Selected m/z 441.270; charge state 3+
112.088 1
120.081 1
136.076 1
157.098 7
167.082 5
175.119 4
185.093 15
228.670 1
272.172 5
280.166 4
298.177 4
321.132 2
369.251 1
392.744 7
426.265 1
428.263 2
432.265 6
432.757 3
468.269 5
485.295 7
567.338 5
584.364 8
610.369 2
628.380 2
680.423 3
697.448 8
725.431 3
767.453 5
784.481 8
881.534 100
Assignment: TGPLLIELRGPR
Match confidence: 0.75
Close rivals: GASRVRVRPAPR, 0.10; another sequence or form, 0.15
Neutral mass: 1320.788 Da
Explained peaks (top candidate):
112.088 1 R-NH3 immonium
120.081 1 ?
136.076 1 ?
157.098 7 ?
167.082 5 ?
175.119 4 y1
185.093 15 ?
228.670 1 ?
272.172 5 y2
280.166 4 ?
298.177 4 ?
321.132 2 ?
369.251 1 ?
392.744 7 ?
426.265 1 ?
428.263 2 ?
432.265 6 ?
432.757 3 ?
468.269 5 y4-NH3
485.295 7 y4
567.338 5 ?
584.364 8 ?
610.369 2 ?
628.380 2 ?
680.423 3 ?
697.448 8 ?
725.431 3 ?
767.453 5 ?
784.481 8 ?
881.534 100 ?

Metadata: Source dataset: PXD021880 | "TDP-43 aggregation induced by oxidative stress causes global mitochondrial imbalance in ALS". Taxonomy: Mus musculus. The proteins were cleaved with trypsin. The instrument was Q Exactive HF. Charge deconvolution was applied to those fragments whose charge was readable.